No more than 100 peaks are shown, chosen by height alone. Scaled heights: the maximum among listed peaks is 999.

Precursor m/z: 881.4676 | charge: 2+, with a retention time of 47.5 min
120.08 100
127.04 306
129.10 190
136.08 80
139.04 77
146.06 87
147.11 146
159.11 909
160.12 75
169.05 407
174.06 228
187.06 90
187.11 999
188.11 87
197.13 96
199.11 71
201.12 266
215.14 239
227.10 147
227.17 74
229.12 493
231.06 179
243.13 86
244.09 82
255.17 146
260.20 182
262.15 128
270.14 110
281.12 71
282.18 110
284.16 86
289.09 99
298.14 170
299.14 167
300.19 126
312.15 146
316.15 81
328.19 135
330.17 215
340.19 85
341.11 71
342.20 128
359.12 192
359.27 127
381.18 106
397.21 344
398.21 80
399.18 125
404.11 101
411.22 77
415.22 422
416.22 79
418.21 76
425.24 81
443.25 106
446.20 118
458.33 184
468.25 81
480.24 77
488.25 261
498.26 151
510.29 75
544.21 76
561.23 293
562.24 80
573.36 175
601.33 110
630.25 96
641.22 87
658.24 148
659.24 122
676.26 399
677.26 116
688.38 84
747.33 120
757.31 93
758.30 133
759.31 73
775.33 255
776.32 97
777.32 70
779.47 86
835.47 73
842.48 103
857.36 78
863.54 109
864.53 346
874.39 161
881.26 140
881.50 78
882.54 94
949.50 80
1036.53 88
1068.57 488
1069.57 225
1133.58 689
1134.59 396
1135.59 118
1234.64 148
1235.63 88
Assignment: SVIDLTPSNFDDVVLK - 99%
Molecular formula: C79H128N18O27; Monoisotopic mass: 1760.9196 Da; Share of listed intensity explained: 47%; Bond coverage: 13 of 15; Neutral mass: 1760.921 Da; Cleavage: one end was not made by the enzyme; Stretches of unproven order: S1-V2, N9-F10
Marked peaks: 120.08 (imm(F)); 129.10 (y1-18); 147.11 (y1); 159.11 (a2); 160.12 (a2 iso1); 187.11 (b2); 188.11 (b2 iso1); 260.20 (y2); 281.12 (int PSN-18); 282.18 (b3-18); 299.14 (int PSN); 300.19 (b3); 312.15 (int DLT-18); 328.19 (int VID); 330.17 (int DLT); 342.20 (int IDL); 359.27 (y3); 397.21 (b4-18); 398.21 (b4-18 iso1); 415.22 (b4); 416.22 (b4 iso1); 443.25 (int IDLT); 446.20 (int PSNF); 458.33 (y4); 510.29 (b5-18); 561.23 (int PSNFD); 562.24 (int PSNFD iso1); 573.36 (y5); 676.26 (int PSNFDD); 677.26 (int PSNFDD iso1); 688.38 (y6); 949.50 (y8); 1036.53 (y9); 1133.58 (y10); 1134.59 (y10 iso1); 1135.59 (y10 iso2); 1234.64 (y11)

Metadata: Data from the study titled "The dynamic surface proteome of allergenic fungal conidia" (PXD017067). Proteolytic enzyme: trypsin. Acquisition was done on Q Exactive.